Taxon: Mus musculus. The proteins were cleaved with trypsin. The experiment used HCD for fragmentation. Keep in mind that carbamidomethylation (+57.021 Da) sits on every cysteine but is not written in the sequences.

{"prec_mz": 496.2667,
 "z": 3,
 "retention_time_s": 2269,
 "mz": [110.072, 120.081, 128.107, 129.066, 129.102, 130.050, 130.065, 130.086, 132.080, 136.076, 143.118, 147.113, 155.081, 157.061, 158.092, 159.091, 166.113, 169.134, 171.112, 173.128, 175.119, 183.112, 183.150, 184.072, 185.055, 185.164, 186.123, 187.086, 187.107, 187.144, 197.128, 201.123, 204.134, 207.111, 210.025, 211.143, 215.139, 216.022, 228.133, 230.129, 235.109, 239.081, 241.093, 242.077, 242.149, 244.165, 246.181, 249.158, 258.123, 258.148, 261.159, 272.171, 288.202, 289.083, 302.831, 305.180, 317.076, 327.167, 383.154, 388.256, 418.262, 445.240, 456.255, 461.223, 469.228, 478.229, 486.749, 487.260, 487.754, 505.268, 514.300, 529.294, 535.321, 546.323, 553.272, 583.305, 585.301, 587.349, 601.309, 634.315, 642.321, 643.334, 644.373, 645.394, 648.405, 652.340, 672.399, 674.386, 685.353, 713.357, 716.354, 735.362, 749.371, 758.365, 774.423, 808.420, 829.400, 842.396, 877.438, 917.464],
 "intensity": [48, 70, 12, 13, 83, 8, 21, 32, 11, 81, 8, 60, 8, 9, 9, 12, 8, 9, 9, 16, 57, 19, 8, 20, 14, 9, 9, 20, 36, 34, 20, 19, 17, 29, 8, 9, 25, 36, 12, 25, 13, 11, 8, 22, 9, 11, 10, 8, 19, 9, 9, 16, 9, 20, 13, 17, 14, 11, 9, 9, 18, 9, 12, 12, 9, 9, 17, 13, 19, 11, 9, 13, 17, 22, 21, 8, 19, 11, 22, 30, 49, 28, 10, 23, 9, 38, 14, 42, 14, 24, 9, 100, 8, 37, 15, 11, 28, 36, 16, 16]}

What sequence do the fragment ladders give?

The precursor sits at m/z 496.2667 with charge 3+, so the neutral mass is 1485.778 Da.

y-ion ladder, read starting at the C-terminus, from H2O plus a proton (19.018):
y1 147.113: +128.095 = K
y2 204.134: +57.021 = G
y3 305.180: +101.046 = T
y4 418.262: +113.082 = L/I
y5 546.323: +128.061 = Q
y6 645.394: +99.071 = V
y7 774.423: +129.029 = E
Subtracting the last y ion from MH+: 712.36 = a gap, not read here

The b series goes from the N-terminus, and its starting value is a proton (1.007):
b ion 456.255: +455.248 = a gap, not read here
b ion 585.301: +129.046 = E
b ion 642.321: +57.020 = G
b ion 713.357: +71.036 = A
b ion 842.396: +129.039 = E

What the steps support is [455.248 Da]EGAEVQLTGK; they leave the rest open. L = Leu or Ile.

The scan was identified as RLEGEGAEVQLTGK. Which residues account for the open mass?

- RLEG: calculated 455.249, observed 455.248
Calculated mass 1485.779 Da; observed 1485.778 Da.

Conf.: 99%
Peaks accounted for: {"y1-H2O": 129.102, "y1-NH3": 130.086, "y1": 147.113, "y2-H2O": 186.123, "y2-NH3": 187.107, "y4-NH3²⁺": 201.123, "y2": 204.134, "y3": 305.180, "y4": 418.262, "b4": 456.255, "y5-NH3": 529.294, "y5": 546.323, "b11-NH3²⁺": 583.305, "b5": 585.301, "b6": 642.321, "y6": 645.394, "b7": 713.357, "y7": 774.423, "b8": 842.396}